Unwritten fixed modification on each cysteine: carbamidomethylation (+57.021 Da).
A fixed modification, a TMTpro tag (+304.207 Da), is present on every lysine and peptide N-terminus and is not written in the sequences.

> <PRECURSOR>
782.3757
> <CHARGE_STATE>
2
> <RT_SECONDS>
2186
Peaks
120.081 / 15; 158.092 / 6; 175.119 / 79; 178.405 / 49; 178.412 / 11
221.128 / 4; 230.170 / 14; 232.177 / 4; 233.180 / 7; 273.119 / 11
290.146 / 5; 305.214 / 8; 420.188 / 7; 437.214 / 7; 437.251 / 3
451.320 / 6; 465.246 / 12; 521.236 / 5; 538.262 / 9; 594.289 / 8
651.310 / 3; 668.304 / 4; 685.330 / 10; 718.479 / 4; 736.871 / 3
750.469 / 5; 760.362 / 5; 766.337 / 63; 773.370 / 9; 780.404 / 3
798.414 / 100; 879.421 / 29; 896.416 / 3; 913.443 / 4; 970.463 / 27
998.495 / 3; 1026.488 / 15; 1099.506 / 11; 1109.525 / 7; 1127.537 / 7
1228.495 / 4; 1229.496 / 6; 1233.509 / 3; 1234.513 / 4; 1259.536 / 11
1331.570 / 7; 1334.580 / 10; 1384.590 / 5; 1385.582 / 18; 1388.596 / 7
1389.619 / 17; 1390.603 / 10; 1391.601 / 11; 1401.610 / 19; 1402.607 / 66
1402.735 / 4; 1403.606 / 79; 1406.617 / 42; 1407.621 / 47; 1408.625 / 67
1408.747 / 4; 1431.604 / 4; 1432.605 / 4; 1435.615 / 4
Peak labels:
y1 +R 175.119
y2 +D 290.146
y3 +F 437.214
y4 +T 538.262
y5 +F 685.330
y6 +I 798.414
y7 +D 913.443
y8 +G 970.463
y9 +E 1099.506
b1 +C 465.246
b2 +E 594.289
b3 +G 651.310
b4 +D 766.337
b5 +I 879.421
b6 +F 1026.488
b7 +T 1127.537
b9 +FD 1389.619
y1-NH3 158.092
y2-NH3 273.119
y3-NH3 420.188
y4-NH3 521.236
y5-NH3 668.304
y6-H2O 780.404
y7-NH3 896.416
b7-H2O 1109.525
a1 437.251
a6 998.495
precursor-H2O++ 773.370
Imm-F 120.081
intact tag 305.214
Proposed peptides:
#1 CEGDIFTFDR (0.99)
PTMs: only the fixed ones
Molecular formula: C62[13C]7H103N15[15N]2O22S
Share of listed intensity explained: 48%
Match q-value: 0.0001
Protein's organism: Homo sapiens
Order taken from the database: none

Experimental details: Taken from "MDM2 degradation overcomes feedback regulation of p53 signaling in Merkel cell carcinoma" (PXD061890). The material is from Homo sapiens. The proteins had been digested by trypsin. Measured on Orbitrap Fusion Lumos (HCD).